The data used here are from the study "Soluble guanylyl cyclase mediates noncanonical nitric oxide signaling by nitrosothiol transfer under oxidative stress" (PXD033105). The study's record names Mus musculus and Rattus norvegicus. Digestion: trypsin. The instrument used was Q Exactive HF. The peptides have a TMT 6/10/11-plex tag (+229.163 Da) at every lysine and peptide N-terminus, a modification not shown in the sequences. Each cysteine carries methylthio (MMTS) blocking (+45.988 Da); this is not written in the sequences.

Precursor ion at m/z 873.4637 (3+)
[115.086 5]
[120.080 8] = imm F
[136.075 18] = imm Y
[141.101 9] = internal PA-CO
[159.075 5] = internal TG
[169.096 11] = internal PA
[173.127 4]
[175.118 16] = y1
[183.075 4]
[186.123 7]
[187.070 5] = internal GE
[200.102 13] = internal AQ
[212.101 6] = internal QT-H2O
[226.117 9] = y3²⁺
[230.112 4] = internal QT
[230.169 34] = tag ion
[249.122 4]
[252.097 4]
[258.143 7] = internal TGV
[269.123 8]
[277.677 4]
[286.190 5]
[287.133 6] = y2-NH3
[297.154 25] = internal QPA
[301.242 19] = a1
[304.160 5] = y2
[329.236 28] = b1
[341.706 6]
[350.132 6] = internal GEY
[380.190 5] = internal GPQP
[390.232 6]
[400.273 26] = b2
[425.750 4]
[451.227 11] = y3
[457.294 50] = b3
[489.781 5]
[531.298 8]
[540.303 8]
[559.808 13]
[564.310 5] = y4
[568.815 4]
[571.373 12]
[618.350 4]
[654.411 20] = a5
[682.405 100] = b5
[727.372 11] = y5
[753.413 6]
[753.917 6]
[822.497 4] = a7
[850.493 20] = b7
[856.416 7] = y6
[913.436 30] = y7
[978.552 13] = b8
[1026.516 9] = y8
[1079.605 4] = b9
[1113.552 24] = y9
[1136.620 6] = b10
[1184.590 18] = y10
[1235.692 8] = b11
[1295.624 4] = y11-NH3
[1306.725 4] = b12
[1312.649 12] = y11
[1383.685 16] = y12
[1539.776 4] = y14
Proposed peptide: VAGPQPAQTGVAQASLGEYLFER - firm, 99%
Modified residues: only the fixed ones
Error: -0.4 ppm
Bonds covered: 20 of 22
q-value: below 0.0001
Order taken from the database: P4-Q5, P6-A7